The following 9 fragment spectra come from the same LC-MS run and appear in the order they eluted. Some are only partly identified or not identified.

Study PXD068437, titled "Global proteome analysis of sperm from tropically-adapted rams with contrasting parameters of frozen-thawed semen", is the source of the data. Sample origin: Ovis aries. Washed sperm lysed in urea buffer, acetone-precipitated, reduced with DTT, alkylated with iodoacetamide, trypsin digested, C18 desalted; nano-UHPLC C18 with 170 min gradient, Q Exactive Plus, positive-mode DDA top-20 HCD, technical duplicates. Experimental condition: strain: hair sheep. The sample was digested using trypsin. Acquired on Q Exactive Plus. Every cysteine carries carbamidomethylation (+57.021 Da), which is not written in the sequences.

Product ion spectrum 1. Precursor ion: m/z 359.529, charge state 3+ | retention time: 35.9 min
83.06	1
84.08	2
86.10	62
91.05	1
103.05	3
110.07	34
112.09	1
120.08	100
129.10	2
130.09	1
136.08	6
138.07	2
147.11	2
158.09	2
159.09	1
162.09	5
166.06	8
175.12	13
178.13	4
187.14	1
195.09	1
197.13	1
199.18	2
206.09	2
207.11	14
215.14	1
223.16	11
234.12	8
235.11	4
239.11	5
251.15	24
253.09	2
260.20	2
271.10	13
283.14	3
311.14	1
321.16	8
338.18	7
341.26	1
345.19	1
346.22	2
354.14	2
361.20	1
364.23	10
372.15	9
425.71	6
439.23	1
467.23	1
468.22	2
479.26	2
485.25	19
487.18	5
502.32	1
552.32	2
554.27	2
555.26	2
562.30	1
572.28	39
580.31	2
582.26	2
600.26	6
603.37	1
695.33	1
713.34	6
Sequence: ILHILDTHD
Match confidence: 99%
Mods: none
Chemical formula: C48H77N13O15
Observed mass: 1075.565 Da
Specificity: one end was not made by the enzyme
Order not shown by the fragments: H8-D9
Identified fragments: 271.10 [y2]; 372.15 [y3]; 487.18 [y4]; 600.26 [y5]; 713.34 [y6]; 425.71 [y7²⁺]; 364.23 [b3]; 253.09 [y2-H2O]; 354.14 [y3-H2O]; 695.33 [y6-H2O]; 346.22 [b3-H2O]; 199.18 [a2]; 467.23 [int. LDTH]; 479.26 [int. HILD]; 86.10 [imm(L/I)]; 110.07 [imm(H)]

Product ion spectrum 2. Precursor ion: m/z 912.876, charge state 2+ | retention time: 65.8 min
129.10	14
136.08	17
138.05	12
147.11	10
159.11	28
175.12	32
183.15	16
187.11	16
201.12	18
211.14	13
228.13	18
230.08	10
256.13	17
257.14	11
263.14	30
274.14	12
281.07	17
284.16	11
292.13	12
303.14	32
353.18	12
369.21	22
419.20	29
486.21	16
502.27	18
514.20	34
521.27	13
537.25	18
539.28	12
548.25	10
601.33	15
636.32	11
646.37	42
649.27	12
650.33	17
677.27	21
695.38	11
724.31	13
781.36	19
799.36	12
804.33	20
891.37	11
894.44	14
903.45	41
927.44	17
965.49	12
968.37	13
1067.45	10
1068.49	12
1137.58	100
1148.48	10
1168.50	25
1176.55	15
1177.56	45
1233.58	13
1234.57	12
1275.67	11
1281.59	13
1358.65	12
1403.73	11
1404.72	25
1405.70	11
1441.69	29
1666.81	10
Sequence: DNFHYWASPEGSMHF
Match confidence: 90%
Mods: none
Chemical formula: C84H105N21O24S
Protein: Calicin (JEQ12_009030, A0A6P7DQ58)
Taxon: Ovis aries
Observed mass: 1823.737 Da
Specificity: one end was not made by the enzyme
Order not shown by the fragments: D1-N2, F3-H4, W6-A7, P9-M13, H14-F15
Identified fragments: 303.14 [y2]; 804.33 [y7]; 891.37 [y8]; 1148.48 [y10]; 230.08 [b2]; 514.20 [b4]; 677.27 [b5]; 486.21 [a4]; 136.08 [imm(Y)]

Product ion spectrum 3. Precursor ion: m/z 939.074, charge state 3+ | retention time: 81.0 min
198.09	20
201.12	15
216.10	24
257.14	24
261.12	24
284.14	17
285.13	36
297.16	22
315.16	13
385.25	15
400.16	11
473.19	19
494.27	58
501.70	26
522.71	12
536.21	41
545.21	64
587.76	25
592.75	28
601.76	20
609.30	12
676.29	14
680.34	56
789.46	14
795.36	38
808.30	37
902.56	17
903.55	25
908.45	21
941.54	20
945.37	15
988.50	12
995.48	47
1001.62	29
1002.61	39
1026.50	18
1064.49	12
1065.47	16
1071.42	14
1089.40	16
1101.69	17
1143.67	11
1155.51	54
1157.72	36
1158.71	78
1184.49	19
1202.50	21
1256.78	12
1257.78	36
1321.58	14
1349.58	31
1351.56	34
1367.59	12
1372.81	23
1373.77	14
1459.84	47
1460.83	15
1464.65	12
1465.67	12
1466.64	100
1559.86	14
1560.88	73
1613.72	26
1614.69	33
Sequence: no peptide assigned
Observed mass: 2814.200 Da

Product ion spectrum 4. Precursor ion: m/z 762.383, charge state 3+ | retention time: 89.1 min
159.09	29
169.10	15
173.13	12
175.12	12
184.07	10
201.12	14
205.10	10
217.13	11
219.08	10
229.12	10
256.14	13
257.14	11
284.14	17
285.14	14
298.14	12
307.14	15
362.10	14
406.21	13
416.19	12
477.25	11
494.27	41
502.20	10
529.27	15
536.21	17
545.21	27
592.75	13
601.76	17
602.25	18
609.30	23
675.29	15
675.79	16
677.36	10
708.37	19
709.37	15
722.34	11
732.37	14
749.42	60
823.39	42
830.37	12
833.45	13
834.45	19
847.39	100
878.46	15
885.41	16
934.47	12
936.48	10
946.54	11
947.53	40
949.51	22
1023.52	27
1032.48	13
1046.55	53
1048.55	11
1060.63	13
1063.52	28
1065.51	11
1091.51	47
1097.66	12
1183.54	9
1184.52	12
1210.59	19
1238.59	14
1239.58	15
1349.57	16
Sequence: RGELFEDPFFPAEPTSLGFK at M+1
Match confidence: 90%
Mods: none
Chemical formula: C108H154N24O31
Protein: Calpain 11 (CAPN11, A0AC11CJD5)
Taxon: Ovis aries
Observed mass: 2284.127 Da (M+1 peak)
Order not shown by the fragments: R1-E6, P8-F9, P14-K20
Identified fragments: 749.42 [y7]; 878.46 [y8]; 949.51 [y9]; 1046.55 [y10]; 732.37 [b6]; 847.39 [b7]; 1091.51 [b9]; 1238.59 [b10]; 830.37 [b7-NH3]; 1063.52 [a9]; 1210.59 [a10]; 298.14 [int. PAE]; 1239.58 [b10 13C]

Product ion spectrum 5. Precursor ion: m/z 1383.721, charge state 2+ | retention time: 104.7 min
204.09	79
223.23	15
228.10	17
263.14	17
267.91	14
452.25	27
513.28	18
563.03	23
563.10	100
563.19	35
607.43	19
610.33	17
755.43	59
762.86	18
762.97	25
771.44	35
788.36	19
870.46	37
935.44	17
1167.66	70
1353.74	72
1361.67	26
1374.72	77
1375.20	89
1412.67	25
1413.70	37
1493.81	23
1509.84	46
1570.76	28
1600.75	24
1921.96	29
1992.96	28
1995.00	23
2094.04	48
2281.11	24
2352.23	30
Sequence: GLINAWTAAENDRWPWIQINLQR at M+1
Match confidence: 60%
Observed mass: 2765.427 Da (M+1 peak)
Identified fragments: 771.44 [y6]; 1167.66 [y9]; 1353.74 [y10]; 1509.84 [y11]; 755.43 [y11²⁺]; 1412.67 [b13]; 1995.00 [b17]; 513.28 [y4-NH3]; 1921.96 [y15-NH3]; 2094.04 [y17-NH3]; 452.25 [b5-NH3]

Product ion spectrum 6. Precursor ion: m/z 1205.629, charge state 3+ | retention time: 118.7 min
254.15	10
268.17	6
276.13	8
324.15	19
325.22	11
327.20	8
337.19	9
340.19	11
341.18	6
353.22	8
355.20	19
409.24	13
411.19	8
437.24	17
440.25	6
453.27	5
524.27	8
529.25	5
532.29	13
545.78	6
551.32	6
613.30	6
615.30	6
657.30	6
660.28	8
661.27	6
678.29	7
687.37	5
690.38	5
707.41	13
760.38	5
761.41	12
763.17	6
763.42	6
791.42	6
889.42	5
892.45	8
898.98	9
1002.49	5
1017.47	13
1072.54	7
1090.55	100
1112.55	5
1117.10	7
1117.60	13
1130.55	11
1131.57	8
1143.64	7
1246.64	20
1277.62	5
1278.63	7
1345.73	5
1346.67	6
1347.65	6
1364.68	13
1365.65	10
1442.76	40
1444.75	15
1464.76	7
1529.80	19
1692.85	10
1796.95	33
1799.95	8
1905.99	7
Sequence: ELFQCPELLFSP[+15.9949]PEIPGLSPVGVPTMAQQSLSK at M+2
Match confidence: 45%
Could also be: ELFQCPELLFSPP[+15.9949]EIPGLSPVGVPTMAQQSLSK at M+2 - 45%
Observed mass: 3613.865 Da (M+2 peak)
Identified fragments for the leading candidate: 690.38 [y6]; 761.41 [y7]; 892.45 [y8]; 1090.55 [y10]; 545.78 [y10²⁺]; 1246.64 [y12]; 1442.76 [y14]; 1529.80 [y15]; 1796.95 [y18]; 898.98 [y18²⁺]; 678.29 [b5]; 1017.47 [b8]; 1130.55 [b9]; 1277.62 [b10]; 1072.54 [y10-H2O]; 660.28 [b5-H2O]; 661.27 [b5-NH3]; 1112.55 [b9-H2O]; 254.15 [int. PVG]; 268.17 [int. IPG]; 276.13 [int. FQ]; 340.19 [int. PEL]; 341.18 [int. SPVG]; 353.22 [int. PVGV]; 355.20 [int. PGLS]; 437.24 [int. PEIP]; 453.27 [int. PELL]; 529.25 [int. PTMAQ]; 551.32 [int. PGLSPV]; 657.30 [int. PTMAQQ]; 687.37 [int. PELLFS]; 1278.63 [b10 13C]

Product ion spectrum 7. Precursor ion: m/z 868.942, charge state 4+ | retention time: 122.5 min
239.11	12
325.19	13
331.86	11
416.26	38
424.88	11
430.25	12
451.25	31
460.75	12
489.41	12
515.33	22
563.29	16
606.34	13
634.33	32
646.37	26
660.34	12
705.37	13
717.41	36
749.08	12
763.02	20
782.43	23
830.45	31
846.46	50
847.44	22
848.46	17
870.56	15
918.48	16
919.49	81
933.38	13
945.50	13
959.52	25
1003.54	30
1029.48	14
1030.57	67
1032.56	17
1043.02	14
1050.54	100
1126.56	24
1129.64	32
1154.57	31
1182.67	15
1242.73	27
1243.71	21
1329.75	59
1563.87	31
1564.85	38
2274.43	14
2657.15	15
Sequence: THGPQLLTAMIGGLDDGDDPHSLVALEAMVGLAR at M+2
Match confidence: 99%
Mods: none
Chemical formula: C149H244N42O49S2
Observed mass: 3471.739 Da (M+2 peak)
Order not shown by the fragments: T1-H2, G3-L6, L7-T8, G12-D19, P20-H21, G31-R34
Identified fragments: 416.26 [y4]; 515.33 [y5]; 646.37 [y6]; 717.41 [y7]; 846.46 [y8]; 959.52 [y9]; 1030.57 [y10]; 1129.64 [y11]; 1242.73 [y12]; 1329.75 [y13]; 1563.87 [y15]; 782.43 [y15²⁺]; 1154.57 [y23²⁺]; 239.11 [b2]; 634.33 [b6]; 848.46 [b8]; 919.49 [b9]; 1050.54 [b10]; 830.45 [b8-H2O]; 451.25 [b9-H2O²⁺]

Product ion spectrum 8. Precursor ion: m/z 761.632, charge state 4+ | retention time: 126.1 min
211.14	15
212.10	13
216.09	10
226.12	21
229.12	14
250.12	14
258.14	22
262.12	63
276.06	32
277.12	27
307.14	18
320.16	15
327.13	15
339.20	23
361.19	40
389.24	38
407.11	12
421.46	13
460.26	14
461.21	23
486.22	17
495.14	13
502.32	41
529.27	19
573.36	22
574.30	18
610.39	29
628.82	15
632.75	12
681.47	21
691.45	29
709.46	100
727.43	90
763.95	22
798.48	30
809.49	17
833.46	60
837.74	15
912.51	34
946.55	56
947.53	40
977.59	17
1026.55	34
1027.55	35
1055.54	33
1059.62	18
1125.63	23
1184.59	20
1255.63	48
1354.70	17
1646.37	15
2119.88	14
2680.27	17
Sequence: KPLIASVPSTAESMCDVAEDMVHAILEK at M+2
Match confidence: 90%
Mods: only the fixed ones
Chemical formula: C130H217N33O44S3
Observed mass: 3042.499 Da (M+2 peak)
Order not shown by the fragments: K1-S6, P8-D16, D20-M21, V22-H23, L26-K28
Identified fragments: 389.24 [y3]; 502.32 [y4]; 573.36 [y5]; 809.49 [y7]; 1055.54 [y9]; 1184.59 [y10]; 1255.63 [y11]; 1354.70 [y12]; 610.39 [b6]; 709.46 [b7]; 258.14 [y2-H2O]; 691.45 [b7-H2O]; 681.47 [a7]; 407.11 [int. MCD]; 486.22 [int. PSTAE]

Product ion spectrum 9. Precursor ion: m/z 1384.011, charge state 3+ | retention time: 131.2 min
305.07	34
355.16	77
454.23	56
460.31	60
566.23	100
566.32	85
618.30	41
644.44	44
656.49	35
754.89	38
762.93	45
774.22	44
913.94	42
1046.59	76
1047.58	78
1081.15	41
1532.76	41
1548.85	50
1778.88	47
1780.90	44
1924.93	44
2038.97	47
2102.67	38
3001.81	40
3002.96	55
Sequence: YPEQVVLVSGHLDSWDVGQGAMDDGGGAFISWEALSLIK at M+3
Match confidence: 60%
Observed mass: 4149.011 Da (M+3 peak)
Identified fragments: 460.31 [y4]; 644.44 [y6]; 1046.59 [y9]; 1548.85 [y15]; 1778.88 [y17]; 1924.93 [b17]; 355.16 [int. PEQ]; 454.23 [int. PEQV]; 1047.58 [y9 13C]